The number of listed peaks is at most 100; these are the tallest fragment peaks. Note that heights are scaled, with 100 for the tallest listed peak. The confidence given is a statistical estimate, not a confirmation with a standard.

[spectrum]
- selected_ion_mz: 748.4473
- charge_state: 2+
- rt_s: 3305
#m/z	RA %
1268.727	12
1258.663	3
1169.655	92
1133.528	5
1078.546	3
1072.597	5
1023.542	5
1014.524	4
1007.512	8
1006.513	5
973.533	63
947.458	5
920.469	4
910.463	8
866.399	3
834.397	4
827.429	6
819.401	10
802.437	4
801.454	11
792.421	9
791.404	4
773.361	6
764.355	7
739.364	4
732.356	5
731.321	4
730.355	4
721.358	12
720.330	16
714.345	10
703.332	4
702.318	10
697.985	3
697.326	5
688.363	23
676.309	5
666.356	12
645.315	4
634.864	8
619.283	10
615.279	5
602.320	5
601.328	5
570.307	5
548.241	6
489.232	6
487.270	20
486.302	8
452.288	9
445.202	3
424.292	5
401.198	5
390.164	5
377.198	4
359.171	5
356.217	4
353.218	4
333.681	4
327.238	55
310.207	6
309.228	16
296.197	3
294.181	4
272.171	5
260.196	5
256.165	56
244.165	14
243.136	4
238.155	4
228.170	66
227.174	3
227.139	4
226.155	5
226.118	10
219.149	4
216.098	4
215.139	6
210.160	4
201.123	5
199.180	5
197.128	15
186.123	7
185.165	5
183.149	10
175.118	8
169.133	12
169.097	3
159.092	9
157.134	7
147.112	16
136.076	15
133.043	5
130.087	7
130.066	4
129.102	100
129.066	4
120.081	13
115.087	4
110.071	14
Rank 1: VKVPVPQPYEVIK, probability 99%
Modifications: none
Formula: C72H118N16O18
Explained intensity: 49%
Bonds covered: 6 of 12
Protein's organism: Nasonia vitripennis
Observed mass: 1494.880 Da
Peak identities:
ion	m/z
y1-H2O	129.102
y10	1169.655
b2	228.170
y8	973.533
b3	327.238
y8++	487.270
y1	147.112
b3-H2O	309.228
immonium Y	136.076
y11	1268.727
internal-PQPYEV	714.345
y11++	634.864
y1-NH3	130.087
internal-PYEV	489.232
b4	424.292
internal-PYEVI	602.320
y2	260.196
internal-PQPYE	615.279
y9	1072.597
internal-PYE	390.164
internal-PVP	294.181
b2-H2O	210.160
internal-VPV	296.197

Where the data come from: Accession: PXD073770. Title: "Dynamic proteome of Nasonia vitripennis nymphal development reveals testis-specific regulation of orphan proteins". Species sampled: Nasonia vitripennis. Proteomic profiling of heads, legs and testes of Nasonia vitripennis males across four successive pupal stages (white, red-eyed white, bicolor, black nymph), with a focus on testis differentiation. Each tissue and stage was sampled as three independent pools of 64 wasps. Digestion: trypsin. What were the spectra measured on? Q Exactive HF.